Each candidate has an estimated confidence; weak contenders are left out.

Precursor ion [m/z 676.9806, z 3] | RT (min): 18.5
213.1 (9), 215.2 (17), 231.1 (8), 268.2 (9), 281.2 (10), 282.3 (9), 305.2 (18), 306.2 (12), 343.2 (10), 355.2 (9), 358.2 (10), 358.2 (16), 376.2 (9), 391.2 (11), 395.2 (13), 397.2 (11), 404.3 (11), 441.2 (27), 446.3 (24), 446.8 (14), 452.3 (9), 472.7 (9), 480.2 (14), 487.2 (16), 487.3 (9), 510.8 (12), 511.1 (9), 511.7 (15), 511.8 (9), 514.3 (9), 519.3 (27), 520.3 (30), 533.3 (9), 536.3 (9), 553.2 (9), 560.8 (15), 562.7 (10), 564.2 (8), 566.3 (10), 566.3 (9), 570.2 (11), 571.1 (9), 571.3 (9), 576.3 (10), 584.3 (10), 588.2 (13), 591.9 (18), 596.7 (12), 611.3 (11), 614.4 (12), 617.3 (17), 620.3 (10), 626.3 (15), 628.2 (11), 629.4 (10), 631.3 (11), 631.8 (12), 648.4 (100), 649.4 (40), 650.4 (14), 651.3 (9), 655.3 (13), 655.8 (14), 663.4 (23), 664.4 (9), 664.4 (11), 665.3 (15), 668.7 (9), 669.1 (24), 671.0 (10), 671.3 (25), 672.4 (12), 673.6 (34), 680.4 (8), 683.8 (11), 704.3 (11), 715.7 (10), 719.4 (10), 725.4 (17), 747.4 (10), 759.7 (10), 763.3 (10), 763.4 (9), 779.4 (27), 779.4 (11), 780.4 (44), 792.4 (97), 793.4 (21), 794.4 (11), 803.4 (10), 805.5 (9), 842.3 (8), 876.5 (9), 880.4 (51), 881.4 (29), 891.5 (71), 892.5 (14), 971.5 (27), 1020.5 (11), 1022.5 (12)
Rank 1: KLEYEEVEETMEDVTGK (99%)
Molecular formula: C86H137N19O35S
Theoretical neutral mass: 2027.9245 Da
Error: -2.2 ppm
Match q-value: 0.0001
Species: Saccharomyces cerevisiae
Observed mass: 2027.920 Da
Order not fixed by the main ion series: K1-E5, T15-K17
Fragment assignments:
648.4,y6
792.4,b6
891.5,b7
880.4,y8
649.4,y6 iso1
881.4,y8 iso1
779.4,y7
519.3,y5
663.4,b5
793.4,b6 iso1
305.2,y3
892.5,b7 iso1
510.8,b8++
1020.5,b8
683.8,y12++
404.3,y4
631.3,y6-NH3
343.2,a3
664.4,b5 iso1

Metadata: The sample originates from Saccharomyces cerevisiae. Conditions of this sample: strain: BY4741; material: isolated vacuoles; genotype: vps35 deletion; time: stationary phase. The proteins underwent trypsin digestion. Fragments were measured at unit resolution, so match them within 0.5 m/z.